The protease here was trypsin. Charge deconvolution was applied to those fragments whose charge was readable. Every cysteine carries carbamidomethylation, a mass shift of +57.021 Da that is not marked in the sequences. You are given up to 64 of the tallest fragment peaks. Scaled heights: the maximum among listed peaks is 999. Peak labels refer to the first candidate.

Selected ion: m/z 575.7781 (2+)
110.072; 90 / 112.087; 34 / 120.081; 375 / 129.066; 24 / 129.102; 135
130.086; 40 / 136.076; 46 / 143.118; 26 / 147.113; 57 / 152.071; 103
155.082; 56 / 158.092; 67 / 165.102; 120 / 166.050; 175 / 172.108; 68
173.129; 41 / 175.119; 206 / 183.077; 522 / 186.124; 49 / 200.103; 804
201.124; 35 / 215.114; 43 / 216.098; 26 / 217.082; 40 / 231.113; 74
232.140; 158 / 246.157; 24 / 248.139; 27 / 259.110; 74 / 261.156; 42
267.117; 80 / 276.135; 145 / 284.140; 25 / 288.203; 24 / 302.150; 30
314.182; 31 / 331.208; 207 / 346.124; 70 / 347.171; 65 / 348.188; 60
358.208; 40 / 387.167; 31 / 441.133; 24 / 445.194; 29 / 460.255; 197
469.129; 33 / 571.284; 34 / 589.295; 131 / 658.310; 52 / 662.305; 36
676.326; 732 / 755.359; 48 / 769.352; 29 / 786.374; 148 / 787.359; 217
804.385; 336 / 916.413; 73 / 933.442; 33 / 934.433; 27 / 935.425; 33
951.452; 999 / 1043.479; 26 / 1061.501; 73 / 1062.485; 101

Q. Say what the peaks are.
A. 951.45: y8; 200.10: b2; 676.33: y6; 183.08: b2-NH3; 120.08: immonium F; 804.39: y7; 787.36: y7-NH3; 331.21: y3; 175.12: y1; 460.26: y4; 232.14: y2; 786.37: y7-H2O; 276.14: internal QF; 589.30: y5; 1062.49: y9-NH3; 1061.50: y9-H2O; 346.12: internal SEE; 172.11: a2; 158.09: y1-NH3; 347.17: b3; 658.31: y6-H2O; 215.11: y2-NH3; 217.08: internal SE; 571.28: y5-H2O; 112.09: immonium R-NH3; 933.44: y8-H2O; 314.18: y3-NH3; 445.19: internal SEEV; 248.14: internal QF-CO; 934.43: y8-NH3; 216.10: internal QS

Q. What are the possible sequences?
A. AQFQSEEVGR
Match confidence: 99%
Alternatives: none in contention

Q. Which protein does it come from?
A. Spectrin beta chain, non-erythrocytic 1 (LOC118278469, A0A9R0E5Y1, Spodoptera frugiperda), residues 561 to 570.

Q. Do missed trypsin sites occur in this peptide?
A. Missed sites: 0.

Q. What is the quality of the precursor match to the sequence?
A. The calculated value is m/z 575.7780, and the resulting error is +0.2 ppm.

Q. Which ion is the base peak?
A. m/z 951.452 corresponds to y8, i.e. the last 8 residues (FQSEEVGR), charge 1+.